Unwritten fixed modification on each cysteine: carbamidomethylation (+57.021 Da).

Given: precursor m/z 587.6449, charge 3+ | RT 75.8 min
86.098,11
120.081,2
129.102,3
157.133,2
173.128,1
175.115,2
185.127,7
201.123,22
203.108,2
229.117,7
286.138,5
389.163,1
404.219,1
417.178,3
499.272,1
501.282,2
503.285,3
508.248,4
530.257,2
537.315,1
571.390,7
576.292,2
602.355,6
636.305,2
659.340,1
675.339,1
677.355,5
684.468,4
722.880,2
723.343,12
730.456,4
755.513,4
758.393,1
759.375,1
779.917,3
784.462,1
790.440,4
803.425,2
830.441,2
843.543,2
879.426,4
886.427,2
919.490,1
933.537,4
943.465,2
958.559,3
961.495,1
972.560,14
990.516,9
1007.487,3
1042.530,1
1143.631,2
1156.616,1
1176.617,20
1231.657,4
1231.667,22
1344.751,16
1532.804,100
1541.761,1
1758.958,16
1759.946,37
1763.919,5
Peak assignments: 175.115 y1 | 404.219 y3 | 503.285 y4 | 602.355 y5 | 730.456 y6 | 843.543 y7 | 958.559 y8 | 1231.667 y11 | 1344.751 y12 | 1532.804 y14 | 229.117 b2 | 286.138 b3 | 417.178 b4 | 530.257 b5 | 1156.616 y10-H2O | 758.393 y14-NH3^2 | 201.123 a2 | 86.098 L/I immonium
Top hit: DIGMIGSEDLKVVTQR
Reliability: 99%
Monoisotopic mass: 1759.9138 Da; Precursor mass error: -0.5 ppm; Protein: Bifunctional purine biosynthesis protein PurH (purH, A0A944DWL4); Location: 398-413; Protein's organism: Pseudomonas fluorescens; Precursor neutral mass: 1759.913 Da; Order taken from the database: D1-I2, G6-E8, T14-Q15
Likely co-fragmented peptide: TTGCAIGLLIR (2+), giving 571.390 y5 | 684.468 y6 | 755.513 y7 | 972.560 y9

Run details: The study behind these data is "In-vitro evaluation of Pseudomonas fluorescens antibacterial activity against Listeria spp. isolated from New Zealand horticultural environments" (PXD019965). The sample material stems from Pseudomonas fluorescens. The sample: material: cells; medium: BHI broth; time: 24 h growth; extract: whole-cell lysate, tryptic digest. Digestion protease: trypsin. MS used: TripleTOF 6600.